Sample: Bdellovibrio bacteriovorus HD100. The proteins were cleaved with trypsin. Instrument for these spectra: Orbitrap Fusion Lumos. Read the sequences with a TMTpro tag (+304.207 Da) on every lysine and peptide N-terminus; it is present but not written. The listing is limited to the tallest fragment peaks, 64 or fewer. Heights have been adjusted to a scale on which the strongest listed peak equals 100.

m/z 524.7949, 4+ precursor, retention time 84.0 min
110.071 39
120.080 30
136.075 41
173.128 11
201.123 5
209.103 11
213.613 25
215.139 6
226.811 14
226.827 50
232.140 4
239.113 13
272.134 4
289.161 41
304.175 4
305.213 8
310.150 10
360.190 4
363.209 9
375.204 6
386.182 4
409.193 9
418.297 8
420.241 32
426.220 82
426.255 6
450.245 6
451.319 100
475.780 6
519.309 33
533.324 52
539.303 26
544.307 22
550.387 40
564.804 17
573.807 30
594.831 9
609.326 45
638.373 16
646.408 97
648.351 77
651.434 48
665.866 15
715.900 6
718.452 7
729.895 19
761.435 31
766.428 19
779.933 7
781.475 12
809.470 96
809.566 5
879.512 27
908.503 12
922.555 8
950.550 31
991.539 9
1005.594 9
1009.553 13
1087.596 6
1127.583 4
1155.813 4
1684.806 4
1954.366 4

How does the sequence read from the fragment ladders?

With a charge of 4+, the precursor at m/z 524.7949 amounts to 2095.150 Da as a neutral molecule.

y series from the C-terminal end, starting value H2O + H+ (19.018):
y2 232.140: +213.122 = tentatively G + R, or N + V, order unknown
y3 289.161: +57.021 = G
y4 426.220: +137.059 = H
y5 539.303: +113.083 = L/I
y6 638.373: +99.070 = V
y7 766.428: +128.055 = Q
y8 879.512: +113.084 = L/I
y9 950.550: +71.038 = A
MH+ exceeds the last y ion by 1145.61, corresponding to a gap, not read here

b-ion ladder, read starting at the N-terminus, from a single proton (1.007):
b1 420.241: +419.234 = D with the terminal +304.21
b2 519.309: +99.068 = V
b3 648.351: +129.042 = E
b4 761.435: +113.084 = L/I
b5 908.503: +147.068 = F
b6 1009.553: +101.050 = T

The complement of y 950.550 lies 137.06 from b 1009.553: H

These singly charged ions give only part of the sequence: DVELFTHALQVLHG{213.122}. L stands for leucine or isoleucine, which have the same mass.

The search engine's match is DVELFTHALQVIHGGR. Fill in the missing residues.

213.122 Da is GR, whose residues add up to 213.123.
The whole peptide comes to 2095.150 Da, against 2095.150 measured.

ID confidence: very high
Explained peaks: [(426.220, "y4"), (648.351, "b3"), (609.326, "b8^2"), (289.161, "y3"), (110.071, "immonium H"), (519.309, "b2"), (420.241, "b1"), (950.550, "y9"), (761.435, "b4"), (120.080, "immonium F"), (573.807, "b7^2"), (879.512, "y8"), (539.303, "y5"), (213.613, "y4^2"), (544.307, "y10^2"), (766.428, "y7"), (729.895, "b10^2"), (564.804, "b7-H2O^2"), (638.373, "y6"), (665.866, "b9^2"), (1009.553, "b6"), (239.113, "int(TH)"), (908.503, "b5"), (209.103, "int(HA)"), (310.150, "int(THA)"), (594.831, "y11^2"), (363.209, "y10^3"), (409.193, "y4-NH3"), (991.539, "b6-H2O"), (305.213, "tag ion"), (375.204, "y7-NH3^2"), (450.245, "int(HALQ)"), (475.780, "y9^2"), (715.900, "y13-H2O^2"), (386.182, "int(FTH)"), (272.134, "y3-NH3"), (232.140, "y2")]